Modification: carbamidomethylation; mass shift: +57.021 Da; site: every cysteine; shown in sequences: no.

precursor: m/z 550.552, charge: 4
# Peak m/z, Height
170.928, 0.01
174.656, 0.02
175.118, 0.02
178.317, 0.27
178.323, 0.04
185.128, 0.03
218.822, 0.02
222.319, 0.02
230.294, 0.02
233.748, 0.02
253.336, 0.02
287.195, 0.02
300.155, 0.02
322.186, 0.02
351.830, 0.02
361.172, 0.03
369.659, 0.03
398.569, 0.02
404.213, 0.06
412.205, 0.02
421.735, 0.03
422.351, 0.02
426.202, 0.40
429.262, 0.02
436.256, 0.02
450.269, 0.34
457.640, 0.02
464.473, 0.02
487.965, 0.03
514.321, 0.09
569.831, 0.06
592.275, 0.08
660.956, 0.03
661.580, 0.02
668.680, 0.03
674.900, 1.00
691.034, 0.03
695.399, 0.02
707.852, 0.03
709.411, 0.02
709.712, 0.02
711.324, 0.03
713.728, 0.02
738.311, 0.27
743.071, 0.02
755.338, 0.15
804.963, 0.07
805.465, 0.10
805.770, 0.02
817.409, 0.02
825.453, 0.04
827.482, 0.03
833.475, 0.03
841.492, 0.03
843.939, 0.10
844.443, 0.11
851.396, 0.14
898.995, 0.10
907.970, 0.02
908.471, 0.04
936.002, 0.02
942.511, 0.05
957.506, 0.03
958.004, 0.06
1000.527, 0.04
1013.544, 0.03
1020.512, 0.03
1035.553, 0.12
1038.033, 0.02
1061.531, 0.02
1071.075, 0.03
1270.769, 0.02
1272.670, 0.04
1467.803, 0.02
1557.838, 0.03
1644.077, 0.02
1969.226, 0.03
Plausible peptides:
1. IADSMGYIPLPPSVVEQVRK 99%
Modifications: none | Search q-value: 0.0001 | Measured neutral mass: 2198.179 Da | Stretches of unproven order: I1-A2, P9-L10, Q17-V18
What each peak is: 429.262: y7^2; 569.831: y10^2; 674.900: y12^2; 450.269: y12^3; 487.965: y13^3; 287.195: z2; 514.321: z4; 322.186: z5^2; 804.963: z14^2; 833.475: z15^2; 898.995: z16^2; 942.511: z17^2; 185.128: b2; 300.155: b3; 738.311: b7; 851.396: b8; 1061.531: b10; 404.213: c4; 592.275: c6; 755.338: c7; 1272.670: c12; 1557.838: c15; 1035.553: c19^2; 805.465: z14^2 isotope

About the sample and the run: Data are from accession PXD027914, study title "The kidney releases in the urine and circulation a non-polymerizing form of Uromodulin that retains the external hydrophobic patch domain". The sample: organism: Homo sapiens; method: Orbitrap Fusion Lumos, trypsin digest, EThcD. Protease for the digest: trypsin. Spectra were acquired by EThcD fragmentation.